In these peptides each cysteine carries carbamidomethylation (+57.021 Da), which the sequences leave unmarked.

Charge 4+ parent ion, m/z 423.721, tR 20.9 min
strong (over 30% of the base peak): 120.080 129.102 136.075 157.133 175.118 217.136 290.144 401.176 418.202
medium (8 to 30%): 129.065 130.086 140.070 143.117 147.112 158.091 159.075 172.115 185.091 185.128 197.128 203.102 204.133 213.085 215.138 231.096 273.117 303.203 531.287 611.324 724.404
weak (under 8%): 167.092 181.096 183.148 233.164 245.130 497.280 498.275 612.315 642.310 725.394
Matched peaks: y(1) (175.118) | y(2) (290.144) | y(3) (418.202) | y(4) (531.287) | b(2) (245.130) | y(1)-NH3 (158.091) | y(2)-NH3 (273.117) | y(3)-NH3 (401.176) | y(5)-H2O (642.310) | a(2) (217.136)
Peptide call: MIKVDKESTELQDR - fairly confident
Mods: none
Elemental formula: C70H122N20O26S
Cleavages seen: 5 of 13
Taxon: Phaeodactylum tricornutum
Precursor neutral mass: 1690.855 Da
Stretches of unproven order: M1-I2, K3-E10

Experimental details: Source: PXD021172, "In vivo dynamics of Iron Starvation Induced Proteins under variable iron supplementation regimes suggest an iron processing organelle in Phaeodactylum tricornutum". organism=Phaeodactylum tricornutum. Experimental condition: material: cells. Digestion protease: trypsin. The peptides were measured on Q Exactive Plus.